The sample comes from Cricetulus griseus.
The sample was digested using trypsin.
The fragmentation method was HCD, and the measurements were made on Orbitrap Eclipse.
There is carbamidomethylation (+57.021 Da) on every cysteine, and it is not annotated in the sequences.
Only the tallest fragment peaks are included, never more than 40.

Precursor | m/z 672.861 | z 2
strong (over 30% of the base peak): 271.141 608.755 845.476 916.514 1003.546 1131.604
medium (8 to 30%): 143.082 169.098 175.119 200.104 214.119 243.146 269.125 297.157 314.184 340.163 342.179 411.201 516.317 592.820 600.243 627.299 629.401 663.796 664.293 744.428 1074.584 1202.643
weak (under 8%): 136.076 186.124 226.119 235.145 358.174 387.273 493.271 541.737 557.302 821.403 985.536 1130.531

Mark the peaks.
y1 175.12
y3 387.27
y4 516.32
y5 629.40
y6 744.43
y7 845.48
y8 916.51
y9 1003.55
y10 1074.58
y11 1131.60
y12 1202.64
b2 143.08
b3 214.12
b4 271.14
b5 342.18
y9-H2O 985.54
y9-H2O++ 493.27
y11-H2O++ 557.30
y12-H2O++ 592.82
b6-H2O 411.20
a3 186.12
a4 243.15
a5 314.18
int(AAG) 200.10

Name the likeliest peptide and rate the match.
#1 AAAGASATDLELVR	secure, 99%

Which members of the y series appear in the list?
y1, y3, y4, y5, y6, y7, y8, y9, y10, y11 and y12.

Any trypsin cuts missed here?
None present.

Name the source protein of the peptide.
GPI transamidase component PIG-S (Pigs, G3IK45), residues 2 to 15; number of other genes with the same peptide: 1.